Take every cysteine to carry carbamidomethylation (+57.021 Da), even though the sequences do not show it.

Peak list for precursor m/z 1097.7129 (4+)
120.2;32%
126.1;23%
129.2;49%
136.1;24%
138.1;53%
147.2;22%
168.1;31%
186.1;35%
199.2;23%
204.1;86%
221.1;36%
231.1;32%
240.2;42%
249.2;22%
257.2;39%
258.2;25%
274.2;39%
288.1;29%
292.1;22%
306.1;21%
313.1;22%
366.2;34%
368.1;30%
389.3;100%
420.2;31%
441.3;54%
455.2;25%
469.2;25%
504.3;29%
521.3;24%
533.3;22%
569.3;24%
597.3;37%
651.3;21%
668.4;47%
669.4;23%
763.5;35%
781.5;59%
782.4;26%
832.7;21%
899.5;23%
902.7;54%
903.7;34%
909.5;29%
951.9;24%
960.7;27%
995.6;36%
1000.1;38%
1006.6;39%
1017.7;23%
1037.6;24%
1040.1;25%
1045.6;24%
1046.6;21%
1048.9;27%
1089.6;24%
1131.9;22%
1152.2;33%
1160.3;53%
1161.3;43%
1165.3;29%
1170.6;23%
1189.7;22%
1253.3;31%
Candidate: FTGYQAIQQQSSSETEGEGGNTADAS[+79.9663]SEEEGDRVEEDGKGK, 0.60; else FTGYQAIQQQSSSETEGEGGNTADASS[+79.9663]EEEGDRVEEDGKGK, 0.35
The doubt is over which residue is modified.
Protein's organism: Homo sapiens
Assigned peaks, taking the likeliest candidate: y1 (147.2); y2 (204.1); y4 (389.3); y5 (504.3); y9 (1017.7); y11 (1189.7); y15++ (832.7); y21++ (1152.2); b2 (249.2); b3 (306.1); b4 (469.2); b5 (597.3); b6 (668.4); b7 (781.5); b8 (909.5); b8++ (455.2); b9 (1037.6); y1-H2O (129.2); y2-H2O (186.1); y19-H3PO4++ (995.6); b2-H2O (231.1); b3-H2O (288.1); b6-NH3 (651.3); a2 (221.1); a5 (569.3); imm F (120.2); imm Y (136.1); b6 isotope (669.4); b7 isotope (782.4)

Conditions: The biological material was derived from Homo sapiens. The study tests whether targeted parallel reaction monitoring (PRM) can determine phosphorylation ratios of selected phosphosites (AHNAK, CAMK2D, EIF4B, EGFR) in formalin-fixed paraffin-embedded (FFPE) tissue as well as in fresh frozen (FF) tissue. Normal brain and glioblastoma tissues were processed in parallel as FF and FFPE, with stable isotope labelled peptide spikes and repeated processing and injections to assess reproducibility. Measurements were performed with Orbitrap Fusion Lumos as the instrument. Fragment masses are of low resolution, good to about 0.5 m/z.